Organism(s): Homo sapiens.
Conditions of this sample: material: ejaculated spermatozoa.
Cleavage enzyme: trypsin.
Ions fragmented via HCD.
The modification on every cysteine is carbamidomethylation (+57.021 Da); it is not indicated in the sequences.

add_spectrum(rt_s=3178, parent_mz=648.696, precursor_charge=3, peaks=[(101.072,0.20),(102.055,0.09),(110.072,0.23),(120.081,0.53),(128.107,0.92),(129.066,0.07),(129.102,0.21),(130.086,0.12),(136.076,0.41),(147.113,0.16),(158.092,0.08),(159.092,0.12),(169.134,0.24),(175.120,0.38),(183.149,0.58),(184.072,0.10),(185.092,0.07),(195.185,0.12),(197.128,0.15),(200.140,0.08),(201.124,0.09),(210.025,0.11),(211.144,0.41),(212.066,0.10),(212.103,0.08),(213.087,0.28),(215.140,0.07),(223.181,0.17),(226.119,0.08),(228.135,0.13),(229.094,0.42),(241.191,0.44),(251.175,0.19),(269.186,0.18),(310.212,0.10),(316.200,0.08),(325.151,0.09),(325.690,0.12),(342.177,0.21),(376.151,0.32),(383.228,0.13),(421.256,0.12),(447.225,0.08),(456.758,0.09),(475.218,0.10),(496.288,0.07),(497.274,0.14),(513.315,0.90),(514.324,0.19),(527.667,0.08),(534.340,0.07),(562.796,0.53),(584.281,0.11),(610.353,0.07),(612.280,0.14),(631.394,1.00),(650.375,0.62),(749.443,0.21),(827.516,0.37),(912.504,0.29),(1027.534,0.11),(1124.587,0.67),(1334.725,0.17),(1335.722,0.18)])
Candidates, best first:
  [+42.0106]-LLNNLPLPDYVHPQLR - 99%
Elemental formula: C90H142N24O24
Theoretical neutral mass: 1943.0629 Da
Order not fixed by the main ion series: L1-L2, P6-L7, P13-L15
Marked peaks:
175.120	y1
513.315	y4
650.375	y5
325.690	y5 2+
749.443	y6
912.504	y7
456.758	y7 2+
1027.534	y8
1124.587	y9
562.796	y9 2+
1334.725	y11
269.186	b2
383.228	b3
497.274	b4
610.353	b5
158.092	y1-NH3
496.288	y4-NH3
251.175	b2-H2O
128.107	a1
241.191	a2
183.149	int LP-CO
185.092	int PD-CO
200.140	int LN-CO
211.144	int LP
213.087	int PD
226.119	int PQ
228.135	int LN
229.094	int NN
342.177	int LNN
376.151	int PDY
475.218	int PDYV
612.280	int PDYVH
101.072	imm(Q)
110.072	imm(H)
136.076	imm(Y)
1335.722	y11 isotope